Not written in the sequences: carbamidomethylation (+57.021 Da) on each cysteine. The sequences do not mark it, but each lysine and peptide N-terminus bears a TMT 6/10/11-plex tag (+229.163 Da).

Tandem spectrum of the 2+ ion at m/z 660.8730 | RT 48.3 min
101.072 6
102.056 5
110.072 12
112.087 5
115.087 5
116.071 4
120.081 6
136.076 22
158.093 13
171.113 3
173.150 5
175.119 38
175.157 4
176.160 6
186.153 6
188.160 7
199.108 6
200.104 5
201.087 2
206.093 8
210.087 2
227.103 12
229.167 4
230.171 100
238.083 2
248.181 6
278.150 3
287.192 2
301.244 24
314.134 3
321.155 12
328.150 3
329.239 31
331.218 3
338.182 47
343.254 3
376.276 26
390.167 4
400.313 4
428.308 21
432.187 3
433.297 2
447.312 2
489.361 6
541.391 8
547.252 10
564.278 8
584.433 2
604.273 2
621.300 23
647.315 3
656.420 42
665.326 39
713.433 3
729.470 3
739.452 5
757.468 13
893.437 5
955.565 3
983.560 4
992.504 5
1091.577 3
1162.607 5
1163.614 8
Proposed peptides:
1) VVLDTPEYR (high)
Theoretical neutral mass: 1319.7288 Da
Share of listed intensity explained: 73%
Cleavages seen: 7 of 8
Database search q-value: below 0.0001
Species: Mus musculus
Precursor neutral mass: 1319.731 Da
Order not shown by the fragments: P6-E7
Identified fragments: 102.056 -> immonium E | 112.087 -> immonium R-NH3 | 136.076 -> immonium Y | 158.093 -> y_1-NH3 | 171.113 -> internal TP-CO | 175.119 -> y_1 | 199.108 -> internal TP | 227.103 -> internal PE | 230.171 -> cleaved tag | 301.244 -> a_1 | 314.134 -> internal DTP | 321.155 -> y_2-NH3 | 328.150 -> internal TPE | 329.239 -> b_1 | 338.182 -> y_2 | 390.167 -> internal PEY | 400.313 -> a_2 | 428.308 -> b_2 | 541.391 -> b_3 | 547.252 -> y_4-NH3 | 564.278 -> y_4 | 647.315 -> y_5-H2O | 656.420 -> b_4 | 665.326 -> y_5 | 729.470 -> a_5 | 739.452 -> b_5-H2O | 757.468 -> b_5 | 893.437 -> y_7 | 955.565 -> a_7 | 983.560 -> b_7 | 992.504 -> y_8

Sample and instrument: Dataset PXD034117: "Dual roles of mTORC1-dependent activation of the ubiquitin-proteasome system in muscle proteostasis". The sample comes from Mus musculus. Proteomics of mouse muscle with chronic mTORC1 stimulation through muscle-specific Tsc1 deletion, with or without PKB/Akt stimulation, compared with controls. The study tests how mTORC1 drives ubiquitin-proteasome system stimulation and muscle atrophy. Sample conditions: material: skeletal muscle. The protein sample was treated with trypsin for digestion. Instrument for these spectra: Q Exactive HF.